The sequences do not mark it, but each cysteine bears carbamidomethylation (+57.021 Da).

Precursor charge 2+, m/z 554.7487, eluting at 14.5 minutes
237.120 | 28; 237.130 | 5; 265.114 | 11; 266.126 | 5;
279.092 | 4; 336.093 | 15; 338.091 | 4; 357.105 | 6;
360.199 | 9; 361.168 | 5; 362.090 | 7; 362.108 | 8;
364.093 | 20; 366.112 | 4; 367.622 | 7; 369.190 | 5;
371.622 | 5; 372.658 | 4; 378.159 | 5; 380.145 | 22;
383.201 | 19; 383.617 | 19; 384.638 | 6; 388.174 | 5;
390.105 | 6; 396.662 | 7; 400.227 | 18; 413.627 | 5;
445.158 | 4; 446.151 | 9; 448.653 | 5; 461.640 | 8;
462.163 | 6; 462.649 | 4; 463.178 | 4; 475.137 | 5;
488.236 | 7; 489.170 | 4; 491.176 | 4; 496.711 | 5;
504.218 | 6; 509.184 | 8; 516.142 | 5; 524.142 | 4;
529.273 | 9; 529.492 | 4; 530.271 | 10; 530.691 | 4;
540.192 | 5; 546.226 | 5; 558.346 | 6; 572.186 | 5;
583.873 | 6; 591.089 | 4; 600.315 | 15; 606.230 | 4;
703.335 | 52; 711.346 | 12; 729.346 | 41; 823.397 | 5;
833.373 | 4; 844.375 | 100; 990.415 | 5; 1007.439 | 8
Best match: TYDEAEPQR
Posterior probability: 99%
Elemental formula: C46H69N13O19 | Mass error: -0.4 ppm | Intensity explained: 48% | Bonds covered: 6 of 8 | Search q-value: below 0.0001 | Organism: Caulobacter vibrioides | Neutral mass: 1107.483 Da | Residues the ladder does not order: P7-R9
What each peak is:
mz,ion
400.227,y3
529.273,y4
600.315,y5
729.346,y6
844.375,y7
1007.439,y8
504.218,y8(2+)
265.114,b2
380.145,b3
509.184,b4
383.201,y3-NH3
711.346,y6-H2O
990.415,y8-NH3
491.176,b4-H2O
237.120,a2
546.226,parent-NH3(2+)

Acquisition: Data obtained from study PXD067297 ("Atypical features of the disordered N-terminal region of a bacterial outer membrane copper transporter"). Organism(s): Caulobacter vibrioides NA1000. Conditions of this sample: strain: NA1000; medium: PYE. The enzyme used for digestion was trypsin. The instrument used was timsTOF Pro.